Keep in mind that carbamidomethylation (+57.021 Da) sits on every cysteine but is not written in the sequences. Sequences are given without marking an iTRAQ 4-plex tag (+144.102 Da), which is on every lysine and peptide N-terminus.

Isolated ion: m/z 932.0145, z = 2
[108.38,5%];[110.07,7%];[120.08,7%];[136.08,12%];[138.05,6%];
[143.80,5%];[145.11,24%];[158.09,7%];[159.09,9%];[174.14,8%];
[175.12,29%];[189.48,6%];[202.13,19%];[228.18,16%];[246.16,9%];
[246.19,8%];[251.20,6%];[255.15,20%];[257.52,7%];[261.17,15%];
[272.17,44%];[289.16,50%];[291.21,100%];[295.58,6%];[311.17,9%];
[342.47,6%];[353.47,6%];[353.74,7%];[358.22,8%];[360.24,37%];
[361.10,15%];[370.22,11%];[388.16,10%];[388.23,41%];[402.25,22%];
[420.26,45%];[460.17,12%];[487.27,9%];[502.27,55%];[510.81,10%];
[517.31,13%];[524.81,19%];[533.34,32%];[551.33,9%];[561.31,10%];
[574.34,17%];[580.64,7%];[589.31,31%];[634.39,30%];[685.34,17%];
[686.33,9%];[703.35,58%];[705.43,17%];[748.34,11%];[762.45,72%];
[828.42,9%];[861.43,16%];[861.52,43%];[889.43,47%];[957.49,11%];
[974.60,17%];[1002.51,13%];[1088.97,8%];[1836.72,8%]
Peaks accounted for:
y1	291.21
y6	762.45
b6	703.35
b4	502.27
b2	289.16
b7	889.43
y2	420.26
y7	861.52
b3	388.23
a3	360.24
y3	533.34
b5	589.31
y4	634.39
tag ion	145.11
y2-H2O	402.25
b1	202.13
b6-H2O	685.34
y5	705.43
y8	974.60
a7	861.43
a2	261.17
b8	1002.51
b3-H2O	370.22
internal-SNW	388.16
a5	561.31
b6-NH3	686.33
W immonium	159.09
a1	174.14
Best candidate: GSVNSNWIVGATLEK (confidence 99%)
Monoisotopic mass: 1862.0141 Da; Mass error: +0.2 ppm; Source protein: Mitochondrial import receptor subunit TOM40 homolog (Tomm40, Q9QYA2); Location: 316-330; Organism: Mus musculus; Observed mass: 1862.014 Da; Residues the ladder does not order: none

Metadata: Organism of origin: Mus musculus. Cmtm4 knockout mice made by CRISPR-Cas9 show male infertility. Sperm proteins from pooled knockout and wild-type mice were compared by iTRAQ-labelled quantitative proteomics. Sample conditions: material: sperm; itraq mix: Cmtm4 knockout and wild type. The digesting enzyme was trypsin. MS instrument: Q Exactive.